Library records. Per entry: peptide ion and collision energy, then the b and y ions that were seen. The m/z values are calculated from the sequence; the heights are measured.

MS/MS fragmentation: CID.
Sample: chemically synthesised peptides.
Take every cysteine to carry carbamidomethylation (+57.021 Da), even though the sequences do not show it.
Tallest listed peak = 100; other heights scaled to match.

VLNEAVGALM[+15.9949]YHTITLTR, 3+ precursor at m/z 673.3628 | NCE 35
195.13 : 1% y3 2+
213.16 : 3% b2
276.17 : 1% y2
302.19 : 1% y5 2+
327.20 : 2% b3
389.25 : 1% y3
421.25 : 1% y7 2+
456.25 : 4% b4
490.30 : 3% y4
502.78 : 3% y8 2+
527.28 : 10% b5
576.30 : 6% y9 2+
626.35 : 13% b6
632.84 : 10% y10 2+
657.83 : 1% b12 2+
668.36 : 1% y11 2+
683.37 : 1% b7
696.87 : 100% y12 2+
704.43 : 2% y6
708.35 : 1% b13 2+
746.40 : 62% y13 2+
754.41 : 3% b8
764.90 : 1% b14 2+
781.92 : 41% y14 2+
815.42 : 1% b15 2+
841.49 : 2% y7
846.44 : 19% y15 2+
867.49 : 3% b9
871.96 : 5% b16 2+
903.46 : 90% y16 2+
922.48 : 1% b17 2+
960.01 : 5% y17 2+
1004.55 : 2% y8
1014.53 : 1% b10
1151.59 : 1% y9
1177.59 : 1% b11
1264.67 : 1% y10
1392.73 : 1% y12
1491.80 : 1% y13
1528.78 : 1% b14

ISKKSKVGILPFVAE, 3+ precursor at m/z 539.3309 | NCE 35
165.11 : 1% b3 2+
201.12 : 8% b2
219.10 : 100% y2
229.16 : 1% b4 2+
272.68 : 1% b5 2+
318.17 : 7% y3
329.22 : 2% b3
336.72 : 1% b6 2+
386.26 : 1% b7 2+
414.77 : 1% b8 2+
465.23 : 2% y4
527.85 : 8% b10 2+
544.35 : 2% b5
562.29 : 11% y5
576.38 : 4% b11 2+
580.34 : 1% y11 2+
644.39 : 2% y12 2+
649.91 : 63% b12 2+
672.44 : 1% b6
675.37 : 5% y6
708.43 : 3% y13 2+
751.95 : 4% y14 2+
771.51 : 1% b7
788.46 : 1% y7
828.53 : 1% b8
845.48 : 1% y8
941.61 : 3% b9
944.55 : 1% y9
1054.70 : 2% b10
1072.64 : 1% y10

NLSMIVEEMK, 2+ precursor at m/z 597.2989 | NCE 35
228.13 : 20% b2
278.15 : 2% y2
315.17 : 5% b3
318.16 : 1% y5 2+
407.20 : 5% y3
440.22 : 1% y7 2+
446.21 : 3% b4
483.74 : 2% y8 2+
536.24 : 13% y4
540.28 : 4% y9 2+
559.29 : 11% b5
635.31 : 22% y5
658.36 : 6% b6
748.39 : 23% y6
787.40 : 4% b7
879.43 : 25% y7
916.44 : 2% b8
966.46 : 100% y8
1047.48 : 4% b9
1079.55 : 1% y9

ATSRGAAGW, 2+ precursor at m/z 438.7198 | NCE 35
173.09 : 12% b2
205.10 : 55% y1
237.13 : 1% b5 2+
260.12 : 1% b3
262.12 : 77% y2
308.16 : 1% b7 2+
309.16 : 1% y6 2+
333.16 : 24% y3
336.67 : 1% b8 2+
352.68 : 4% y7 2+
403.20 : 10% y8 2+
404.19 : 4% y4
416.23 : 44% b4
461.21 : 5% y5
473.25 : 2% b5
544.28 : 46% b6
615.32 : 100% b7
617.32 : 4% y6
672.34 : 86% b8
704.35 : 49% y7
805.40 : 1% y8

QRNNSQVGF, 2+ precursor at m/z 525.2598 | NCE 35
166.09 : 28% y1
223.11 : 64% y2
257.13 : 1% b4 2+
285.17 : 7% b2
300.65 : 3% b5 2+
322.18 : 38% y3
364.68 : 21% b6 2+
399.21 : 6% b3
414.21 : 59% b7 2+
442.72 : 100% b8 2+
450.23 : 27% y4
461.23 : 42% y8 2+
513.25 : 11% b4
537.27 : 3% y5
600.28 : 16% b5
651.31 : 2% y6
728.34 : 71% b6
765.35 : 7% y7
827.41 : 66% b7
884.43 : 15% b8
921.45 : 1% y8

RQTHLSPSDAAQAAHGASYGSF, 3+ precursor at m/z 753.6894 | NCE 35
253.12 : 6% y2
262.14 : 2% b4 2+
285.17 : 1% b2
310.14 : 6% y3
318.68 : 1% b5 2+
362.20 : 4% b6 2+
386.21 : 2% b3
413.18 : 2% y8 2+
454.24 : 3% b8 2+
473.20 : 10% y4
484.22 : 2% y10 2+
523.27 : 5% b4
547.27 : 10% b10 2+
548.25 : 4% y11 2+
560.24 : 9% y5
582.79 : 9% b11 2+
619.28 : 7% y13 2+
631.27 : 6% y6
636.36 : 9% b5
646.82 : 10% b12 2+
676.80 : 5% y14 2+
682.34 : 22% b13 2+
688.29 : 14% y7
717.86 : 14% b14 2+
720.31 : 5% y15 2+
723.39 : 20% b6
768.84 : 7% y16 2+
786.39 : 6% b15 2+
812.36 : 5% y17 2+
814.90 : 2% b16 2+
820.44 : 2% b7
825.35 : 6% y8
850.42 : 36% b17 2+
893.93 : 62% b18 2+
896.39 : 6% y9
907.47 : 2% b8
937.43 : 2% y19 2+
967.43 : 13% y10
975.46 : 100% b19 2+
987.95 : 2% y20 2+
1022.50 : 4% b9
1047.49 : 32% b21 2+
1051.98 : 1% y21 2+
1093.54 : 1% b10
1095.49 : 4% y11
1164.58 : 2% b11
1166.52 : 2% y12
1237.56 : 3% y13
1292.63 : 1% b12
1363.67 : 1% b13
1434.71 : 1% b14
1439.62 : 1% y15
1536.67 : 1% y16
1623.70 : 1% y17

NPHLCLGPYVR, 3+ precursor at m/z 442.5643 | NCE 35
175.08 : 4% b3 2+
175.12 : 4% y1
212.10 : 1% b2
219.13 : 1% y3 2+
231.63 : 1% b4 2+
267.66 : 55% y4 2+
274.19 : 4% y2
296.17 : 35% y5 2+
311.64 : 11% b5 2+
349.16 : 1% b3
352.71 : 9% y6 2+
368.18 : 18% b6 2+
396.69 : 100% b7 2+
437.25 : 12% y3
462.25 : 2% b4
489.27 : 2% y8 2+
534.30 : 88% y4
557.79 : 13% y9 2+
576.29 : 2% b10 2+
591.32 : 35% y5
606.32 : 9% y10 2+
622.28 : 14% b5
704.41 : 6% y6
735.36 : 12% b6
792.38 : 16% b7
864.44 : 1% y7
977.52 : 1% y8
1052.50 : 1% b9

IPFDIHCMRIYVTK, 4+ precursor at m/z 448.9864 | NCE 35
147.11 : 1% y1
174.12 : 1% y3 2+
211.14 : 3% b2
248.16 : 1% y2
260.50 : 1% y6 3+
304.18 : 1% y7 3+
312.19 : 1% y5 2+
347.23 : 1% y3
357.52 : 2% y8 3+
358.21 : 2% b3
362.19 : 3% b6 2+
390.24 : 1% y6 2+
390.86 : 1% b9 3+
403.21 : 5% y9 3+
440.90 : 100% y10 3+
455.76 : 1% y7 2+
473.24 : 21% b4
479.24 : 1% y11 3+
482.91 : 1% b11 3+
507.73 : 1% b8 2+
515.93 : 1% b12 3+
528.27 : 40% y12 3+
535.78 : 9% y8 2+
549.61 : 2% b13 3+
585.78 : 1% b9 2+
586.32 : 1% b5
604.31 : 4% y9 2+
623.38 : 3% y5
642.32 : 1% b10 2+
660.85 : 3% y10 2+
718.36 : 11% y11 2+
723.38 : 1% b6
723.85 : 1% b11 2+
773.39 : 1% b12 2+
779.48 : 1% y6
791.90 : 4% y12 2+
840.42 : 1% y13 2+
910.52 : 1% y7
1070.55 : 1% y8
1170.55 : 1% b9